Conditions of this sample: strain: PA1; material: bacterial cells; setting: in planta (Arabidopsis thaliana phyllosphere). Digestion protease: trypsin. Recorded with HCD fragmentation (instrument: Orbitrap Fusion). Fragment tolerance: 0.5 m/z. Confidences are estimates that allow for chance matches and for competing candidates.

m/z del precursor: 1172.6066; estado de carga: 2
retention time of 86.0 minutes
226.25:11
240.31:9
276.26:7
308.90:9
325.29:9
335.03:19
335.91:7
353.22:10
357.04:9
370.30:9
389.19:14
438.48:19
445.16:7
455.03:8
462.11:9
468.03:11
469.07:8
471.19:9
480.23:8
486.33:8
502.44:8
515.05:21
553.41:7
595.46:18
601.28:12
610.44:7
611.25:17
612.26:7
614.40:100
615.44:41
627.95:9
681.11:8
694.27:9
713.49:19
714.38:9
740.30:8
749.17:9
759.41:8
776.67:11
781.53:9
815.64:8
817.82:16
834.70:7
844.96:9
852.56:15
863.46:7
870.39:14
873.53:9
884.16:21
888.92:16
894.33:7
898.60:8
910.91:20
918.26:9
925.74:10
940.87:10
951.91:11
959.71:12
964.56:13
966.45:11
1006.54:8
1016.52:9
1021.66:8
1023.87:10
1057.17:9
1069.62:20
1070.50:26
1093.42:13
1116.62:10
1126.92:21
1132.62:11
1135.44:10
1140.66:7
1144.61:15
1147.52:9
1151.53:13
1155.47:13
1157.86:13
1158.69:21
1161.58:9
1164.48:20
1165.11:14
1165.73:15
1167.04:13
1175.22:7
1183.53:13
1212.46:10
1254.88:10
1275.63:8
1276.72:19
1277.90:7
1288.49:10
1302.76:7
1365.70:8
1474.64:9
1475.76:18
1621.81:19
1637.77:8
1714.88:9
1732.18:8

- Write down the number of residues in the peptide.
  A total of 20 residues.

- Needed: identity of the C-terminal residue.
  It is lysine (K).

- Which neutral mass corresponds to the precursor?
  2343.199 Da; that is (m/z − 1.00728) times 2.

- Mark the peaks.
  276.26,y2+
389.19,y3+
614.40,y5+
713.49,y6+
1069.62,y9+
1183.53,y10+
627.95,y11++
1474.64,y13+
1621.81,y14+
240.31,b2+
353.22,b3+
595.46,b5+
870.39,b7+
1161.58,b10+
1275.63,b11+
852.56,b7-H2O+
1144.61,b10-NH3+
325.29,a3+
1475.76,a13+
615.44,y5+ 13C
714.38,y6+ 13C

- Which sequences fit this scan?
  (-17.03)-QKLIEQFGYANPMQVPQIEK [99%]

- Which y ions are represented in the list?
  y2, y3, y5, y6, y9, y10, y11, y13 and y14.

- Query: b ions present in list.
  b2, b3, b5, b7, b10 and b11.